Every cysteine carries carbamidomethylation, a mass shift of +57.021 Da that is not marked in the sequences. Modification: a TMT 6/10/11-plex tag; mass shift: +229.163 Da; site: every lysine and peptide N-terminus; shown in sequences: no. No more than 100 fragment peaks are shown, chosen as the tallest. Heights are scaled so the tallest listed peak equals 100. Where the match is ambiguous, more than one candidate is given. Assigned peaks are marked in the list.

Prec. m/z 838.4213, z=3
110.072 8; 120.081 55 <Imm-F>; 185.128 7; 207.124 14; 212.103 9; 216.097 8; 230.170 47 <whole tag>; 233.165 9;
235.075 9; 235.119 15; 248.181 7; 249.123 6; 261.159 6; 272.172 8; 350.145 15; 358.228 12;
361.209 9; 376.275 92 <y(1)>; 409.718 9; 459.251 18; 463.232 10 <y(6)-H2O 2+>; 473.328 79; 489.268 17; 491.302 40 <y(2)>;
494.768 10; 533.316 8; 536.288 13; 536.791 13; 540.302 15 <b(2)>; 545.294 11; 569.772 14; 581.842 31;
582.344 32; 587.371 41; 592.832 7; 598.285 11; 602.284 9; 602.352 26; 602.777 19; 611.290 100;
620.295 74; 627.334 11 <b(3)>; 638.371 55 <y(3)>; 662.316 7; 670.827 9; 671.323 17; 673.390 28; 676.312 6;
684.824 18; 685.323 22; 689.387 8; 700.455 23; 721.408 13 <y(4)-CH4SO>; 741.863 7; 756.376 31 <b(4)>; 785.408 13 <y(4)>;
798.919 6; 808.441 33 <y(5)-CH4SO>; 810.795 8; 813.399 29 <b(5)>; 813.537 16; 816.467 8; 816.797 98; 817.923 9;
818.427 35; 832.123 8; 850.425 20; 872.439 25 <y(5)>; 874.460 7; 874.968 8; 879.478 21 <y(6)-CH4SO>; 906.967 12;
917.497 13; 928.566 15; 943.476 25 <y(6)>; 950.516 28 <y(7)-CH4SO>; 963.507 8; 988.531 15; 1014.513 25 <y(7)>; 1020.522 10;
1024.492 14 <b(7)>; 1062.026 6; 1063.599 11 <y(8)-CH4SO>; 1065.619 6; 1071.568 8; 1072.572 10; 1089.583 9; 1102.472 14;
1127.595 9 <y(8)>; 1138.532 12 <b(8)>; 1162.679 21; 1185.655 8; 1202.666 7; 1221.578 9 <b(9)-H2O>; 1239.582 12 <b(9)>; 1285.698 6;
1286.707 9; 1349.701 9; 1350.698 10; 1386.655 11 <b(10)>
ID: YFSEGPNNTFIAASM[Oxidation]FDK (0.99)
Modifications: oxidation on M15 | Molecular formula: C109[13C]8H171N23[15N]2O34S | Monoisotopic mass: 2512.2350 Da | Precursor mass error: +2.8 ppm | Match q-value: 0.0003 | Source protein: Class I SAM-dependent methyltransferase (E8L03_08670, A0ABX6NEI6) | Observed mass: 2512.242 Da

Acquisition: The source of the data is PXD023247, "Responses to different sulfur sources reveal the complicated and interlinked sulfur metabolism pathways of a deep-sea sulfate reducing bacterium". The sample analysed here came from Oceanidesulfovibrio marinus. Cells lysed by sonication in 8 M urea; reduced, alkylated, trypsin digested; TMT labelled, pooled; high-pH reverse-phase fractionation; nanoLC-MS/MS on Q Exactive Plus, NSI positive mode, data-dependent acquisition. The sample: run type: fraction series; strain: CS1; material: cells. For digestion, trypsin was used. Instrument = Q Exactive Plus; fragmentation = HCD.